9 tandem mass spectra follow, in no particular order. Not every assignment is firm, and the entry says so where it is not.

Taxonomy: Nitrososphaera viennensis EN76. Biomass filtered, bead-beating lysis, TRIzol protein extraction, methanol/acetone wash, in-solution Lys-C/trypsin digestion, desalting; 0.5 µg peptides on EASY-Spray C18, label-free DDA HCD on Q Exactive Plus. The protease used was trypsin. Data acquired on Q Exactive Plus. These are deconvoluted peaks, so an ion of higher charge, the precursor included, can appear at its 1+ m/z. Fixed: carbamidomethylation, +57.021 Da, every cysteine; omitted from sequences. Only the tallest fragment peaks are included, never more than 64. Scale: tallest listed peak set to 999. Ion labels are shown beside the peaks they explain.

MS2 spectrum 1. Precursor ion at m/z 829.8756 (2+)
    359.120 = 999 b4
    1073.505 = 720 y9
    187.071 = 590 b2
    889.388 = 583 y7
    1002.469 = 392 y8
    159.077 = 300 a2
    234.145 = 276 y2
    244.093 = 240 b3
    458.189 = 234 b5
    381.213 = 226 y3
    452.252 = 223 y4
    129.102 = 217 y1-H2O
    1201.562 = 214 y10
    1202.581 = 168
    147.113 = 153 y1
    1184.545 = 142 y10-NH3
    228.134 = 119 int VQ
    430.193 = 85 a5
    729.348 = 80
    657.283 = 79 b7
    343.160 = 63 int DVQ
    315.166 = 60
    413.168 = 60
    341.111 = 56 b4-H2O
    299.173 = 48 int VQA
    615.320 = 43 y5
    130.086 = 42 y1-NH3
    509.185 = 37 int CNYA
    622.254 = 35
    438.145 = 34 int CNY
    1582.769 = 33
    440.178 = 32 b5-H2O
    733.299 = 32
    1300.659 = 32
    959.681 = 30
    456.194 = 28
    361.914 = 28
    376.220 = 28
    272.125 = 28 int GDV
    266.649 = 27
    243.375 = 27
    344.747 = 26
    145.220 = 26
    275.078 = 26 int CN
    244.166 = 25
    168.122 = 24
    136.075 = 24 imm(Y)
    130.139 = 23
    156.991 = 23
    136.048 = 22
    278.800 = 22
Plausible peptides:
* DAGDVQAICNYAFSK | near certain

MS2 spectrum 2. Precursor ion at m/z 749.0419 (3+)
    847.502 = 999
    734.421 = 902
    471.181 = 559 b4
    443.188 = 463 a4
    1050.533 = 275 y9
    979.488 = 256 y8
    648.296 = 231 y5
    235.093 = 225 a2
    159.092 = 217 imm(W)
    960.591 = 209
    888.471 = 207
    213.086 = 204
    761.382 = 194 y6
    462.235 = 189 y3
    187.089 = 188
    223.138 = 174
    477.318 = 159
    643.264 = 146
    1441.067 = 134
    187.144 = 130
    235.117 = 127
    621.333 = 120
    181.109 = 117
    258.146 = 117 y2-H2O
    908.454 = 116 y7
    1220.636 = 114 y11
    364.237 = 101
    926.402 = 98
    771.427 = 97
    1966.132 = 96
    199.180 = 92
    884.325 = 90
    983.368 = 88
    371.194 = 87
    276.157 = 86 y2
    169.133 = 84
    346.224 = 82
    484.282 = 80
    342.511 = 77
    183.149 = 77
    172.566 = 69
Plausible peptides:
* MMAHPLTDKGLAAFLADWEK | very likely

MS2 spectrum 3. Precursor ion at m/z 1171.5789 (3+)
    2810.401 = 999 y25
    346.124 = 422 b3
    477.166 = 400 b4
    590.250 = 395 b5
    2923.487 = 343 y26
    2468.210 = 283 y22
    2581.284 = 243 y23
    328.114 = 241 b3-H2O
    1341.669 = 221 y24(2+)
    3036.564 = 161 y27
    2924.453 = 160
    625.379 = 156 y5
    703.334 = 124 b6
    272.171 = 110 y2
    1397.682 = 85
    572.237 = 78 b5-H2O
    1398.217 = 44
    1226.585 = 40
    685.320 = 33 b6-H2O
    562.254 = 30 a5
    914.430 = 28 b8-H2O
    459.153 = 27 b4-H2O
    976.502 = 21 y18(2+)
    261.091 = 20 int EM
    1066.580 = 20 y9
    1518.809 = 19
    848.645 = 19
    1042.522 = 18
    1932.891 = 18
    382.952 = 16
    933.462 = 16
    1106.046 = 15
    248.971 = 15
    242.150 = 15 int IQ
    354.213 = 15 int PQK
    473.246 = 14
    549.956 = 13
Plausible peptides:
* DTEMLIQTIEQQMSGRGGLTQEGQQQPQKPR | very likely

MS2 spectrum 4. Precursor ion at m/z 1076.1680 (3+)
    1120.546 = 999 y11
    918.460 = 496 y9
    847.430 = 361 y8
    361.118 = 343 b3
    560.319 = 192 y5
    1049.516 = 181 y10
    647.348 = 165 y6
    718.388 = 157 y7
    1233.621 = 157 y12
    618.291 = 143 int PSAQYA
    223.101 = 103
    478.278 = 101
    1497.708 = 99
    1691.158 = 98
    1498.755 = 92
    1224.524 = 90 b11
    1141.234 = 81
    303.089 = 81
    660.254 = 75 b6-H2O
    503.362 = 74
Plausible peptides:
* CAEVSMPSAQYALASYYTIAMAEASSNLAR | very likely

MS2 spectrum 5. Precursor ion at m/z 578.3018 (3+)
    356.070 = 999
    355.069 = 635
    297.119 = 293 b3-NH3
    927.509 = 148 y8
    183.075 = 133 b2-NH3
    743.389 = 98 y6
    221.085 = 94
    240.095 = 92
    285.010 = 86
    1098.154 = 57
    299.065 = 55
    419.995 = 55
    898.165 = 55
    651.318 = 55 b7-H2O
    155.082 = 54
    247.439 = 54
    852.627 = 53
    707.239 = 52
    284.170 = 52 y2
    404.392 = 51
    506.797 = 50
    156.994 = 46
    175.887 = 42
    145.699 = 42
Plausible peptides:
* QANIGNAHAITVCVHK | toss-up

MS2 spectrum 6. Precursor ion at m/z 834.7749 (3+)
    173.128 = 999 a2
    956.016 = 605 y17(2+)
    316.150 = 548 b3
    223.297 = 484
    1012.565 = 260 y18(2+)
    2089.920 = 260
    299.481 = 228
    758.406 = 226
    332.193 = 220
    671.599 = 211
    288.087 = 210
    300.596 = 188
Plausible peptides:
* SLDYLMSFGERLSTPIVAYALR | toss-up

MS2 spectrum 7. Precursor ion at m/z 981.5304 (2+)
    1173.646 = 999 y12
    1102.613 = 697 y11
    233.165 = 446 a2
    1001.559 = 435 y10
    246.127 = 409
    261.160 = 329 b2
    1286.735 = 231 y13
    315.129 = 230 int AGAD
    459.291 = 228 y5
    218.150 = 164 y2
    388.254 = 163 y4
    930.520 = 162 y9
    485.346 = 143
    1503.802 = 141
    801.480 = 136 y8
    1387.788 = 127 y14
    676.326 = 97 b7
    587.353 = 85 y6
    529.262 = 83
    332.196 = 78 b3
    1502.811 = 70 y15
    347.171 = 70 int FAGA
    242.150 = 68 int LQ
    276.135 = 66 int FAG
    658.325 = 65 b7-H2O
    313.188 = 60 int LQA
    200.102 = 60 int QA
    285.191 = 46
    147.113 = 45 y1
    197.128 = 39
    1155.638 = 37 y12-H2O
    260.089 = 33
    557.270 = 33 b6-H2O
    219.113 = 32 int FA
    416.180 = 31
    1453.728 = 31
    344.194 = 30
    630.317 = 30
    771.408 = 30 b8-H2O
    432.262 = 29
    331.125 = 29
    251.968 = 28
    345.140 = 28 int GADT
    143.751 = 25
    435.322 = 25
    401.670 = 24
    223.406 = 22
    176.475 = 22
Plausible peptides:
* LFAGADTLATAETLQAGIAK | near certain

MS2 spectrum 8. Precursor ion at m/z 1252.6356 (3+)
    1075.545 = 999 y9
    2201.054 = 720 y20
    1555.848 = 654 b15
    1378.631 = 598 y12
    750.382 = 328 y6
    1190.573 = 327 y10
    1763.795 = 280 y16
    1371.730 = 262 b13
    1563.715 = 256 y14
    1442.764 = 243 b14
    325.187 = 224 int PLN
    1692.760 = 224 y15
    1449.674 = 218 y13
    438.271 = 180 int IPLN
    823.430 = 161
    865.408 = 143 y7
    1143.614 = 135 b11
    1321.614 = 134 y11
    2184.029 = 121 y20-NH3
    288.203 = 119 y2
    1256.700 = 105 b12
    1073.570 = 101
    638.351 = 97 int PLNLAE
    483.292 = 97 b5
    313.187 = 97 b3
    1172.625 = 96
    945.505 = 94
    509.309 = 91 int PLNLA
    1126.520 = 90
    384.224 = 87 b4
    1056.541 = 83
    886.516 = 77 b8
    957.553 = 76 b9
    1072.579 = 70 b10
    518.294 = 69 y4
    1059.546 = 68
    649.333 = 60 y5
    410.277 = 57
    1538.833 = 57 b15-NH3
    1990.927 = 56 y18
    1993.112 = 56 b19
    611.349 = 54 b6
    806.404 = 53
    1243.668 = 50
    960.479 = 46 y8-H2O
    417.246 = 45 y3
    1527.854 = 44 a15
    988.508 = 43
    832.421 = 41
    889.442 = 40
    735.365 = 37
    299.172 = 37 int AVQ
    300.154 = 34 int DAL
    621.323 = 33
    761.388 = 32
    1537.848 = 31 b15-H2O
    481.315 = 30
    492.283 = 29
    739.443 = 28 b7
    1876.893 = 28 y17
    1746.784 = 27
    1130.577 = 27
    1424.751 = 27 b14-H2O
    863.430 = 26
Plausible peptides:
* AQLAVQKFADALDAIPLNLAENAGMDPIDTMTELR | near certain

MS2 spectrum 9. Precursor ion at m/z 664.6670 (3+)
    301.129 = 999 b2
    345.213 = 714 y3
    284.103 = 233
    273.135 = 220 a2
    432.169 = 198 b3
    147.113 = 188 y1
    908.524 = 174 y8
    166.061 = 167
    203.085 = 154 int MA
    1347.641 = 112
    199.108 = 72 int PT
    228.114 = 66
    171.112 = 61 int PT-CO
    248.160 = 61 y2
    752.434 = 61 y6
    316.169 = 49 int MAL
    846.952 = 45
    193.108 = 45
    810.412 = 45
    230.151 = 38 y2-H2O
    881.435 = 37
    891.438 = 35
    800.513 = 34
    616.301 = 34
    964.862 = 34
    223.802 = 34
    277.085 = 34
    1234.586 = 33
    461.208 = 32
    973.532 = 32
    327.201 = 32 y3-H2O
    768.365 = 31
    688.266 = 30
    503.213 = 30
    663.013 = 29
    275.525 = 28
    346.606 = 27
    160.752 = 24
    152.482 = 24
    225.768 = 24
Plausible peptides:
* YHMALMAEHGVFFLPTK | near certain